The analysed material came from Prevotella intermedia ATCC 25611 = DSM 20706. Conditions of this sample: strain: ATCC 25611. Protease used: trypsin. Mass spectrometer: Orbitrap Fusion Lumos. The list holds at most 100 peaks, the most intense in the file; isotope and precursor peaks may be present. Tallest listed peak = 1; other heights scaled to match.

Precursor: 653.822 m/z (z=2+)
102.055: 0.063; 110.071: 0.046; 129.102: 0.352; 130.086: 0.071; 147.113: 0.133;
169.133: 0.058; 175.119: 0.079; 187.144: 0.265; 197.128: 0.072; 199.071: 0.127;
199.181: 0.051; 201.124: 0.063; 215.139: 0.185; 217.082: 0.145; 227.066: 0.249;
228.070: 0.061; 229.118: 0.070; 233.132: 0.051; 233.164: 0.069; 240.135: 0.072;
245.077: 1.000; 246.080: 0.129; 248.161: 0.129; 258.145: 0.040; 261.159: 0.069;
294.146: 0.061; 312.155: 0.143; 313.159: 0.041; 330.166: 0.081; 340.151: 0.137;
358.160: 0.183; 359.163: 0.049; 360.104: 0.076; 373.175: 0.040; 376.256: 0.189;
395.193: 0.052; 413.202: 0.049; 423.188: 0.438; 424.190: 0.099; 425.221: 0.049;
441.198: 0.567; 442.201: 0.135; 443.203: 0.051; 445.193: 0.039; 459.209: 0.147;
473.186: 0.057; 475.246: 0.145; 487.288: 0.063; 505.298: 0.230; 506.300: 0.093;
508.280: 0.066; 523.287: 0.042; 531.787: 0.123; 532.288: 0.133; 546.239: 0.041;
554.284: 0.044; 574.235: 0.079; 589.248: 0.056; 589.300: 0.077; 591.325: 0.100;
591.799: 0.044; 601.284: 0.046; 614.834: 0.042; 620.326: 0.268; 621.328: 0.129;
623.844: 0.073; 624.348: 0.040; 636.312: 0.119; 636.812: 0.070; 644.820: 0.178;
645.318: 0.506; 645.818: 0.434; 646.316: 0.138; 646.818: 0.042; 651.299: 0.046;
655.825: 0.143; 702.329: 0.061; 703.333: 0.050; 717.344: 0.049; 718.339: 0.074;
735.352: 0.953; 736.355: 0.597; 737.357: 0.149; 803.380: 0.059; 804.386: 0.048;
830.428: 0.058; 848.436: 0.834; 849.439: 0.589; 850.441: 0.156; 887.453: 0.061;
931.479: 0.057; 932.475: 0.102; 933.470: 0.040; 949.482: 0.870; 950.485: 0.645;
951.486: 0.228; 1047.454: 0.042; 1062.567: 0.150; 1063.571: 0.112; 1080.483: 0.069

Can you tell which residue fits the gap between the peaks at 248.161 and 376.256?
Peak-to-peak difference 128.095; matches lysine (K), residue mass 128.095.

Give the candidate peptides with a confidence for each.
EDLTIDDEKTK
ID confidence: confident
Runners-up: none close

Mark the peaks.
147.11 y1
248.16 y2
376.26 y3
505.30 y4
620.33 y5
735.35 y6
848.44 y7
949.48 y8
475.25 y8^2
1062.57 y9
531.79 y9^2
589.30 y10^2
245.08 b2
358.16 b3
459.21 b4
129.10 y1-18
130.09 y1-17
487.29 y4-18
717.34 y6-18
830.43 y7-18
931.48 y8-18
227.07 b2-18
340.15 b3-18
441.20 b4-18
554.28 b5-18
102.06 a1
217.08 a2
330.17 a3
644.82 parent-18^2
187.14 internal-LT-28
197.13 internal-LT-18
201.12 internal-DL-28
215.14 internal-LT
229.12 internal-DL
240.14 internal-EK-18
258.15 internal-EK
360.10 internal-DDE
373.18 internal-DEK
445.19 internal-TIDD
473.19 internal-IDDE
228.07 b2-18 isotope
246.08 b2 isotope
359.16 b3 isotope
442.20 b4-18 isotope
443.20 b4-18 2nd isotope
506.30 y4 isotope
532.29 y9^2 isotope
621.33 y5 isotope
736.36 y6 isotope
737.36 y6 2nd isotope
849.44 y7 isotope
850.44 y7 2nd isotope
950.49 y8 isotope
951.49 y8 2nd isotope
1063.57 y9 isotope

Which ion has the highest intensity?
The m/z 245.077 peak is b2, meaning the first 2 residues (ED), charge 1+.

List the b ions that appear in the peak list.
b2, b3 and b4.

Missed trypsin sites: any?
Missed sites: 1, after K9.